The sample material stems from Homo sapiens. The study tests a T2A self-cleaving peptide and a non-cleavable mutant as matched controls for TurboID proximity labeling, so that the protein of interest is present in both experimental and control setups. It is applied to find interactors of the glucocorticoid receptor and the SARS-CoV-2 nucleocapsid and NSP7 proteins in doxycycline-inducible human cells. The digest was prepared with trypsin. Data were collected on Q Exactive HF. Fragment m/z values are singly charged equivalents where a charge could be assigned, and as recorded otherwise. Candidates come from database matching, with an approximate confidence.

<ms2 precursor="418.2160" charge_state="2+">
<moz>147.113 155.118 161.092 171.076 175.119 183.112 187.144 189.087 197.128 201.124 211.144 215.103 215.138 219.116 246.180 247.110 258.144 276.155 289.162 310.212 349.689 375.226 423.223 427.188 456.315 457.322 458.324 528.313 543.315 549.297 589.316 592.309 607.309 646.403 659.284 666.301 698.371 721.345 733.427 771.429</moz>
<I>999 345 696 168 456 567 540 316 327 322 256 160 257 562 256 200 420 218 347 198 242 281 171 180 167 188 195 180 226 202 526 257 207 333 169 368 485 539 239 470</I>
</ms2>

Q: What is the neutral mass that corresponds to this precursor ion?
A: Evaluating 2 × (m/z − 1.00728) gives 834.417 Da.

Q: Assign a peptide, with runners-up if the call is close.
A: M[+15.9949]VDVVEK
Match probability: 0.99

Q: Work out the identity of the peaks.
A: 147.113 y1, 276.155 y2, 375.226 y3, 589.316 y5, 247.110 b2, 258.144 y2-H2O, 183.112 b2-CH4SO, 219.116 a2

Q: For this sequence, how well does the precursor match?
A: The calculated m/z is 418.2151, so the error is +2.1 ppm.

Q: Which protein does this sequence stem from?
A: DNA replication licensing factor MCM7 (MCM7, P33993), residues 621 to 627.